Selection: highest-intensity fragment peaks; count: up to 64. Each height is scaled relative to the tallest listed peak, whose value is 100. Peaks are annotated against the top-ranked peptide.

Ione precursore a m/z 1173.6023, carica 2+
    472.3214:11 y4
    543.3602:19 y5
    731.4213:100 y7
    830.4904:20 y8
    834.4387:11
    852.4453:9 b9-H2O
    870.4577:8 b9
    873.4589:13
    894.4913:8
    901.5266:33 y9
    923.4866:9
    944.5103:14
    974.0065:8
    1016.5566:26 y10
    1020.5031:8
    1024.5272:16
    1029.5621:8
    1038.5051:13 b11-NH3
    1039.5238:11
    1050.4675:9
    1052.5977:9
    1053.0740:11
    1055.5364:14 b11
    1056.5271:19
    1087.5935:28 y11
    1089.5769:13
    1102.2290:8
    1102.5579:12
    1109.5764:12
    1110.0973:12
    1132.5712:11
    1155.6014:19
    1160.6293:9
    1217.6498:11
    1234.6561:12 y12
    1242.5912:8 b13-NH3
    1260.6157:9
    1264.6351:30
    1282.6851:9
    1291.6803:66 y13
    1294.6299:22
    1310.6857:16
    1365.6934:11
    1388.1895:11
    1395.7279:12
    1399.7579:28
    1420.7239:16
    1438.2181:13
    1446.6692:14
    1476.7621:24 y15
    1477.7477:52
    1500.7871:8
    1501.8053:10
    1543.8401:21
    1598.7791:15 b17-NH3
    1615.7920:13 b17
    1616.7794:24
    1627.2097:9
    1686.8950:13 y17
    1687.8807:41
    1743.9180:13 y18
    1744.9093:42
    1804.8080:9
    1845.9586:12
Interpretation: GIETTTGPLGQGFAN[Deamidated]AVGMALALR
Conf.: almost certain
Not ruled out: none
Molecular formula: C102H168N28O33S
Calculated mass: 2345.2049 Da
Intensity explained: 40%
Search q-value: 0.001

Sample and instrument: The protein sample was treated with trypsin for digestion. Recorded with CID fragmentation (instrument: LTQ Orbitrap Velos).